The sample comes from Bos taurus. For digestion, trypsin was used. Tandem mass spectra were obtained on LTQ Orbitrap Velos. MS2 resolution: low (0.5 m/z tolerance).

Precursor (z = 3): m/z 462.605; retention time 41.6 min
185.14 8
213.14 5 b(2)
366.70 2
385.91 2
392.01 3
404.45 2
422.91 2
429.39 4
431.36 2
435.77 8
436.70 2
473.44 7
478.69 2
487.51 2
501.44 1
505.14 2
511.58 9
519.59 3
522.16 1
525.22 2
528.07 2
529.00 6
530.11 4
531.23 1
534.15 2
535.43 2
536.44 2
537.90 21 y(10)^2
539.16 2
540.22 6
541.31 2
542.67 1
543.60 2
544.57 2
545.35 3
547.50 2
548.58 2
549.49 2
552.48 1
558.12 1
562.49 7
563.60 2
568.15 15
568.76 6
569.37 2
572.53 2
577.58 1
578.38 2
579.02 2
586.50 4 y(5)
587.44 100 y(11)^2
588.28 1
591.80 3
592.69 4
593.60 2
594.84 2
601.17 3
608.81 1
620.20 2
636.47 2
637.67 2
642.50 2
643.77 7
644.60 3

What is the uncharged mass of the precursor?
1384.793 Da, the result of (m/z minus 1.00728) times 3.

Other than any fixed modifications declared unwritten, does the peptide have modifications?
No, nothing to report.

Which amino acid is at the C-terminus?
Lysine (K)

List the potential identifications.
1. VIVESASNIPKTK - 99%

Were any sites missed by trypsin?
1, after K11.

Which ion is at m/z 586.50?
m/z 586.50 corresponds to y(5), i.e. the last 5 residues (IPKTK), charge 1+.

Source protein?
Myoferlin (MYOF, F1N3I4), residues 4 to 16.

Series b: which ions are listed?
b2.